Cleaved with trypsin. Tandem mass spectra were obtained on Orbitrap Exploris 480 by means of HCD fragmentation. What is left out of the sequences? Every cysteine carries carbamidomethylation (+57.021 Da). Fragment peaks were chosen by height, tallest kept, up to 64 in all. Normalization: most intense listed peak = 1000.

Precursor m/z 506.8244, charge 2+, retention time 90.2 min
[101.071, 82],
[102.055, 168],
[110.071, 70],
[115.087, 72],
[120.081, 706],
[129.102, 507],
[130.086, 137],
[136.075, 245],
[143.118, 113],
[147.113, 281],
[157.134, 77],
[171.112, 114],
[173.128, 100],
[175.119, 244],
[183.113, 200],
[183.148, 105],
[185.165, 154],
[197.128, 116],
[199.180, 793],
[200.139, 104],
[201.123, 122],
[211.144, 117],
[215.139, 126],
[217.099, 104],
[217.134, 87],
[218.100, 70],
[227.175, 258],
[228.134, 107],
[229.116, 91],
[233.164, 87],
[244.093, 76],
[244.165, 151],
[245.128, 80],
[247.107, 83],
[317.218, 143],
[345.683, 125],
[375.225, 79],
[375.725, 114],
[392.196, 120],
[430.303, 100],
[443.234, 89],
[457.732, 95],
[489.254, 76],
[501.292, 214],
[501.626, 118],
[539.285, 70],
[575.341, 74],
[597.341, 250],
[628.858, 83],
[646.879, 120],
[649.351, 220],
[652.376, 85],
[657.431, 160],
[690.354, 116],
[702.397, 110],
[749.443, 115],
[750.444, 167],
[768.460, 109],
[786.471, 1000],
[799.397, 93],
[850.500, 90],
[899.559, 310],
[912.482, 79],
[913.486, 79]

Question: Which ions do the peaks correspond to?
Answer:
| m/z | ion |
|---|---|
| 147.113 | y1 |
| 317.218 | y3 |
| 430.303 | y4 |
| 657.431 | y6 |
| 786.471 | y7 |
| 899.559 | y8 |
| 227.175 | b2 |
| 129.102 | y1-H2O |
| 130.086 | y1-NH3 |
| 768.460 | y7-H2O |
| 199.180 | a2 |
| 102.055 | E immonium |

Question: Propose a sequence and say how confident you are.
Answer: LLENLLGLK 99%

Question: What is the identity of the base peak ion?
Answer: m/z 786.471 is y7: the last 7 residues (ENLLGLK), charge 1+.

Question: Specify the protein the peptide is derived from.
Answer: Glutamine synthetase type III (EAJ06_08930, A0A4Q5HEZ5, Bacteroides intestinalis), residues 626 to 634 (shared; other genes: 2).

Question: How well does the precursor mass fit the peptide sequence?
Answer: Theory gives m/z 506.8237; the error is then +1.4 ppm.

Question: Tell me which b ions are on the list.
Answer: b2.